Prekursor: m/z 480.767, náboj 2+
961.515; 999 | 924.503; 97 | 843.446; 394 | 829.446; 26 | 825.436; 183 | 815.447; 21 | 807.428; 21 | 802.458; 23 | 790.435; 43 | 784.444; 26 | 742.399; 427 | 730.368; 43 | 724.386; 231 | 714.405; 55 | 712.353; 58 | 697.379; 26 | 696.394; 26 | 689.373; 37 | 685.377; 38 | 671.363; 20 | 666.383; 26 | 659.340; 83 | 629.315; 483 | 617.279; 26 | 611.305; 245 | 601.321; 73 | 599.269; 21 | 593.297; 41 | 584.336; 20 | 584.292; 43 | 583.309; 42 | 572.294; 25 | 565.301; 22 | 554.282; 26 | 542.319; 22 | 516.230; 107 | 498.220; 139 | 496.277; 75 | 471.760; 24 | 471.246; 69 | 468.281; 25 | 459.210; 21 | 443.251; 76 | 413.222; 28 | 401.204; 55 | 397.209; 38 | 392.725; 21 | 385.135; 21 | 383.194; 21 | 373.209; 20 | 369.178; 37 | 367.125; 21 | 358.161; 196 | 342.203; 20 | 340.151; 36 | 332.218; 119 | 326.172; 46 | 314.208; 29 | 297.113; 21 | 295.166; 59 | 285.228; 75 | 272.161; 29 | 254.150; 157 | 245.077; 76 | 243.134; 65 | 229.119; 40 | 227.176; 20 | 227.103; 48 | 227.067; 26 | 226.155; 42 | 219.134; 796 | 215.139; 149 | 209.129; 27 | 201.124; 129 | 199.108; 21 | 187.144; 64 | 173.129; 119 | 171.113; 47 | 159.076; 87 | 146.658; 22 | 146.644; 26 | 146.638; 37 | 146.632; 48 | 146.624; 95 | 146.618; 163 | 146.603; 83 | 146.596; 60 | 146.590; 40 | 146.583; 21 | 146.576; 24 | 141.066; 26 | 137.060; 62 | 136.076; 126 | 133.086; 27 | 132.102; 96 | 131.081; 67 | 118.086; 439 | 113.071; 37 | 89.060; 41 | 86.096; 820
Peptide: GTIEDIITV
Posterior probability: 99%
Modifications: none | Calculated mass: 959.5175 Da | Share of listed intensity explained: 64% | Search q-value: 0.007 | Species: Homo sapiens
Peak labels:
| m/z | ion |
|---|---|
| 118.086 | y1 |
| 219.134 | y2 |
| 332.218 | y3 |
| 689.373 | y6 |
| 802.458 | y7 |
| 159.076 | b2 |
| 272.161 | b3 |
| 401.204 | b4 |
| 516.230 | b5 |
| 629.315 | b6 |
| 742.399 | b7 |
| 843.446 | b8 |
| 201.124 | y2-H2O |
| 314.208 | y3-H2O |
| 542.319 | y5-H2O |
| 671.363 | y6-H2O |
| 784.444 | y7-H2O |
| 141.066 | b2-H2O |
| 254.150 | b3-H2O |
| 383.194 | b4-H2O |
| 498.220 | b5-H2O |
| 611.305 | b6-H2O |
| 724.386 | b7-H2O |
| 825.436 | b8-H2O |
| 131.081 | a2 |
| 373.209 | a4 |
| 601.321 | a6 |
| 714.405 | a7 |
| 815.447 | a8 |
| 471.760 | parent-H2O^2 |
| 187.144 | internal TI-CO |
| 215.139 | internal TI |
| 227.067 | internal ED-H2O |
| 227.176 | internal II |
| 229.119 | internal DI |
| 243.134 | internal IE |
| 245.077 | internal ED |
| 340.151 | internal IED-H2O |
| 342.203 | internal DII |
| 358.161 | internal IED |
| 443.251 | internal DIIT |
| 459.210 | internal TIED |
| 471.246 | internal IEDI |
| 86.096 | immonium L/I |

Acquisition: Taxonomy: Homo sapiens. The sample: run type: fraction series; strain: SK-N-MC expressing HLA-A*02:01; material: cells; health: Ewing sarcoma; treatment: untreated; extract: HLA class I peptides (bb7.2 immunoprecipitation); fraction: 7. The workflow contained no protease digestion step. Acquisition was done on Orbitrap Fusion.